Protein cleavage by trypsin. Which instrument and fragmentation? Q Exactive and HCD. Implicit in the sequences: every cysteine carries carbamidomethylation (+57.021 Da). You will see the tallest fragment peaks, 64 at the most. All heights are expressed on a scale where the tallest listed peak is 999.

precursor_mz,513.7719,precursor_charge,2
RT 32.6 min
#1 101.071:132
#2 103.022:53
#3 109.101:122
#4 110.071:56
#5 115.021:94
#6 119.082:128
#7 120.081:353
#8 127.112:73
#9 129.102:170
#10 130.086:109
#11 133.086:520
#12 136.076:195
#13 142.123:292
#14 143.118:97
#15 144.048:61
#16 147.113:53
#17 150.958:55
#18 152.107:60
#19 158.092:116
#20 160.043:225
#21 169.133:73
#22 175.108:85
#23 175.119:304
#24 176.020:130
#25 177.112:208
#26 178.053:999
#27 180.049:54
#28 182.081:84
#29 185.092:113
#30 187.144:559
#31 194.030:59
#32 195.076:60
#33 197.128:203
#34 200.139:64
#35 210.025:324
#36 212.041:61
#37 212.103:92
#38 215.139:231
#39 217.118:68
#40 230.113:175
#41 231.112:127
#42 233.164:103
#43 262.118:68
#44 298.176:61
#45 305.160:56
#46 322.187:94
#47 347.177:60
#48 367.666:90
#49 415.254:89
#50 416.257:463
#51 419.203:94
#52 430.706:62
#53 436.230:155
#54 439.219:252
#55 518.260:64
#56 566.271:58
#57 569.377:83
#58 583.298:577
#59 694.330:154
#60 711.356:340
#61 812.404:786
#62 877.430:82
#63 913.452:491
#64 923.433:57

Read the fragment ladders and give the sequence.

For precursor m/z 513.7719 and charge 2+: neutral mass 1025.529 Da.

y ions: C-terminus first, starting mass water plus a proton (19.018):
y1 175.119: +156.101 = R
y2 322.187: +147.068 = F
y3 436.230: +114.043 = N
y4 583.298: +147.068 = F
y5 711.356: +128.058 = Q
y6 812.404: +101.048 = T
y7 913.452: +101.048 = T
From the final y ion to the full peptide (MH+): 113.08 = L/I

The sequence assigned to this spectrum is ITTQFNFR, and its computed mass is 1025.529 Da. These steps cannot tell L from I.

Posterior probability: 0.99
Ions assigned: y6 = 812.404, y4 = 583.298, a2 = 187.144, y7 = 913.452, immonium F = 120.081, y5 = 711.356, y1 = 175.119, b2 = 215.139, b2-H2O = 197.128, internal TQ = 230.113, y3 = 436.230, y5-NH3 = 694.330, immonium Q = 101.071, y1-NH3 = 158.092, y2 = 322.187, y3-NH3 = 419.203, internal TQ-H2O = 212.103, internal FN = 262.118, b3-H2O = 298.176, y4-NH3 = 566.271, y2-NH3 = 305.160